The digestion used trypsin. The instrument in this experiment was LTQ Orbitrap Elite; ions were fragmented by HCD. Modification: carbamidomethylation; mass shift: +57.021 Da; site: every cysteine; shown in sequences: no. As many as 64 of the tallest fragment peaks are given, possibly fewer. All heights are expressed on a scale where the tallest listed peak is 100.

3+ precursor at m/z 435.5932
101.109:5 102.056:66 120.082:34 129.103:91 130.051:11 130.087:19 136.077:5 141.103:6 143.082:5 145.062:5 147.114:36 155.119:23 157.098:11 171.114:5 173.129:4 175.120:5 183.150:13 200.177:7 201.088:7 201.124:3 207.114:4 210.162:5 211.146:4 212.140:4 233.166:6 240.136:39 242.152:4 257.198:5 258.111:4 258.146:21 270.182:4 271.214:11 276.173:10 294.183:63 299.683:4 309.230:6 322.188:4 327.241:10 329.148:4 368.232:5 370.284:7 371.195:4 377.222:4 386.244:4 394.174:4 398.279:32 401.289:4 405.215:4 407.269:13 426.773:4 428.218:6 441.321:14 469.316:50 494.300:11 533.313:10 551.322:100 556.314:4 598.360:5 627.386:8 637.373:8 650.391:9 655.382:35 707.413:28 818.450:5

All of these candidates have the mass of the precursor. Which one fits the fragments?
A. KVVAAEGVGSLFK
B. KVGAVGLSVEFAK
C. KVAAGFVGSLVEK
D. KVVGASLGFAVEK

A.

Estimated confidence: confident
What each peak is: y1 147.114, y2 294.183, y3 407.269, y4 494.300, y5 551.322, y6 650.391, y7 707.413, b3 327.241, b4 398.279, b5 469.316, b6 598.360, b6++ 299.683, b7 655.382, y1-H2O 129.103, y1-NH3 130.087, y2-H2O 276.173, y5-H2O 533.313, y8-H2O 818.450, b2-H2O 210.162, b2-NH3 211.146, b3-H2O 309.230, b3-H2O++ 155.119, b7-H2O 637.373, a1 101.109, a2 200.177, a4 370.284, a5 441.321, a7 627.386, internal AA 143.082, internal GS 145.062, internal GV 157.098, internal VA 171.114, internal SL-CO 173.129, internal AE 201.088, internal SL 201.124, internal GSL-H2O 240.136, internal VAA 242.152, internal AEG 258.111, internal GSL 258.146, internal VVA 270.182, internal AAEG 329.148, internal VAAE 371.195, internal GSLF 405.215, imm(E) 102.056, imm(F) 120.082